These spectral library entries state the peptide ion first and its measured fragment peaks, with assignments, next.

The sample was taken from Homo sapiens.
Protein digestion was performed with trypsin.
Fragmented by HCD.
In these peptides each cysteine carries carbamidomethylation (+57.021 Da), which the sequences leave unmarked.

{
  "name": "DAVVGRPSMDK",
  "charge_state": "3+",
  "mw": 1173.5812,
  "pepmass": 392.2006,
  "peak_list": [[84.045, 139], [84.082, 999, "imm. K-NH3"], [86.097, 580], [87.056, 77], [88.040, 157, "a_1"], [99.056, 117], [102.056, 141], [110.072, 202], [112.088, 123, "imm. R-NH3"], [120.081, 524], [129.066, 94], [129.103, 787, "y_1-H2O"], [130.087, 557, "y_1-NH3"], [136.076, 515], [141.066, 442], [143.118, 77], [147.077, 186], [147.113, 796, "y_1"], [157.134, 150], [158.093, 120], [159.077, 745, "a_2"], [169.061, 229, "b_2-H2O"], [171.150, 209], [175.072, 84], [175.119, 421], [186.088, 248], [187.072, 384, "b_2"], [226.119, 101], [234.146, 157], [240.135, 94], [254.150, 144], [258.146, 136, "a_3"], [262.141, 129, "y_2"], [292.132, 77], [292.629, 161], [299.670, 218, "b_6++"], [319.635, 142], [322.188, 254], [340.145, 77], [347.230, 135], [349.650, 132], [351.168, 77], [368.654, 111], [369.145, 114], [377.658, 563], [383.201, 100, "b_8-NH3++"], [389.241, 85], [395.698, 247, "y_7++"], [401.145, 78], [436.231, 310, "y_8-H2O++"], [445.233, 475, "y_8++"], [494.767, 137, "y_9++"], [501.276, 80], [598.332, 185, "b_6"], [599.294, 601], [600.322, 101], [609.375, 89], [644.284, 126], [654.324, 85], [679.283, 95], [696.302, 198], [713.344, 157], [743.351, 179], [790.391, 155, "y_7"]]
}
Assignment confidence: 0.99

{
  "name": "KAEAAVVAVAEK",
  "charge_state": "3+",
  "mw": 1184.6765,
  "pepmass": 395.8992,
  "peak_list": [[84.045, 147, "imm. E-H2O"], [84.082, 579, "imm. K-NH3"], [86.097, 999], [87.056, 55], [88.040, 117], [101.072, 55], [102.056, 125, "imm. E"], [104.108, 127], [110.072, 94], [112.088, 53], [113.072, 48], [120.081, 435], [129.066, 47], [129.103, 379, "y_1-H2O"], [130.087, 147, "y_1-NH3"], [136.062, 70], [136.076, 58], [141.066, 106], [143.118, 154], [147.113, 301, "y_1"], [155.118, 78], [157.134, 403], [158.093, 238], [171.113, 144], [175.120, 261], [183.113, 51, "b_2-NH3"], [184.074, 78], [185.129, 112], [186.088, 131], [187.108, 46], [197.129, 130], [199.181, 56], [201.088, 46], [201.124, 86], [215.140, 64], [219.150, 269], [226.119, 46], [240.134, 45], [242.150, 49], [247.145, 73], [258.146, 115, "y_2-H2O"], [276.156, 77, "y_2"], [288.203, 134], [318.179, 65], [347.193, 173, "y_3"], [371.193, 51], [379.677, 45], [393.225, 157], [400.224, 44, "b_4"], [401.218, 71], [433.206, 169], [446.262, 127, "y_4"], [471.257, 217, "b_5"], [508.253, 260], [517.300, 206, "y_5"], [542.331, 47, "a_6"], [546.291, 201], [570.326, 213, "b_6"], [605.319, 53], [607.321, 215], [616.369, 98, "y_6"], [678.350, 54], [688.342, 64], [693.358, 91]]
}
Assignment confidence: 0.99

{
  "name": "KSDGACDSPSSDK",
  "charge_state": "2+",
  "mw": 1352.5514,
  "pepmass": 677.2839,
  "peak_list": [[101.108, 91, "a_1"], [112.051, 84], [129.103, 999, "y_1-H2O"], [130.087, 143, "y_1-NH3"], [147.114, 304, "y_1"], [216.135, 104, "b_2"], [226.121, 68], [262.140, 126, "y_2"], [301.935, 77], [313.148, 72, "b_3-H2O"], [331.162, 188, "b_3"], [349.172, 150, "y_3"], [533.255, 251, "y_5"], [564.701, 78], [570.299, 390], [580.723, 110], [600.715, 85], [601.782, 99], [620.288, 346, "y_6"], [658.693, 197], [668.277, 125, "precursor-H2O++"], [668.773, 244, "precursor-NH3++"], [734.278, 189, "b_7"], [735.319, 127, "y_7"], [895.351, 113, "y_8"], [1005.395, 85, "b_10"], [1023.405, 291, "y_10"], [1138.431, 175, "y_11"], [1191.231, 69], [1207.452, 193, "b_12"], [1225.465, 512, "y_12"]]
}
Assignment confidence: 0.99

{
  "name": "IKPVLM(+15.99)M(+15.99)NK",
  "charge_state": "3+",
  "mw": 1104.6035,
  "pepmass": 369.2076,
  "peak_list": [[84.045, 51], [84.082, 524, "imm. K-NH3"], [86.097, 978, "imm. L/I"], [101.071, 24], [101.108, 37, "imm. K"], [110.072, 42], [112.051, 28], [115.087, 55], [120.081, 146], [129.103, 999, "y_1-H2O"], [130.087, 112, "y_1-NH3"], [136.062, 23], [136.076, 31], [147.113, 175, "y_1"], [169.134, 250], [175.120, 49], [197.129, 132], [197.165, 22], [205.661, 80], [219.150, 23], [226.119, 28], [226.156, 21], [230.128, 30], [231.113, 137], [239.692, 99], [242.186, 39, "b_2"], [259.108, 24], [260.197, 164], [261.155, 50, "y_2"], [262.203, 31], [279.208, 21], [293.222, 21], [297.230, 43], [310.213, 31, "int(PVL)"], [325.225, 40, "int(KPV)"], [344.194, 37, "y_3-CH4SO"], [353.219, 145], [360.189, 26], [375.226, 23], [392.208, 21], [400.721, 92, "y_7-CH4SO++"], [408.193, 85, "y_3"], [421.278, 27, "b_4-NH3"], [427.231, 45], [432.719, 60, "y_7++"], [438.308, 26, "b_4"], [456.259, 41], [457.251, 27, "int(PVLM(+15.99))"], [460.184, 104], [462.258, 75], [464.768, 91, "y_8-CH4SO++"], [488.255, 22, "y_8-NH3++"], [491.226, 132, "y_4-CH4SO"], [496.768, 73, "y_8++"], [540.313, 38], [555.228, 93, "y_4"], [604.313, 125, "y_5-CH4SO"], [639.381, 22], [668.309, 66, "y_5"], [703.382, 50, "y_6-CH4SO"], [736.430, 23], [767.378, 25, "y_6"], [800.435, 74, "y_7-CH4SO"], [864.433, 42, "y_7"]]
}
Assignment confidence: 0.99

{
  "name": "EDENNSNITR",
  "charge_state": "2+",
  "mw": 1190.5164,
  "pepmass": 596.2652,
  "peak_list": [[84.045, 490, "imm. E-H2O"], [84.082, 445], [86.097, 138, "imm. L/I"], [101.072, 225], [102.056, 919, "a_1"], [110.072, 156], [112.051, 183], [112.087, 228, "imm. R-NH3"], [129.066, 141], [129.103, 462], [130.087, 180], [136.063, 164], [136.074, 156], [147.113, 394], [158.093, 153, "y_1-NH3"], [173.129, 778], [175.119, 999, "y_1"], [181.061, 176], [190.053, 343], [195.077, 118], [199.072, 267], [201.124, 263], [217.082, 182, "a_2"], [218.060, 141], [227.067, 487, "b_2-H2O"], [237.134, 125], [245.078, 237, "b_2"], [246.124, 287], [247.107, 493], [258.145, 123], [262.142, 121], [264.135, 268], [274.119, 197], [276.167, 873, "y_2"], [375.144, 360], [389.252, 306, "y_3"], [404.149, 168], [436.198, 267], [503.296, 355, "y_4"], [529.311, 195], [554.731, 636], [561.227, 267], [564.301, 113], [564.767, 264], [579.235, 532], [586.720, 568], [587.735, 135], [590.327, 611, "y_5"], [622.262, 514], [635.333, 120], [687.347, 164, "y_6-NH3"], [704.371, 383, "y_6"], [706.304, 171], [736.388, 175], [745.384, 191], [770.301, 148], [801.389, 124, "y_7-NH3"], [818.416, 403, "y_7"], [834.342, 133], [835.347, 271], [899.335, 115, "b_8-NH3"], [947.467, 150], [993.485, 218], [1003.468, 159]]
}
Assignment confidence: 0.99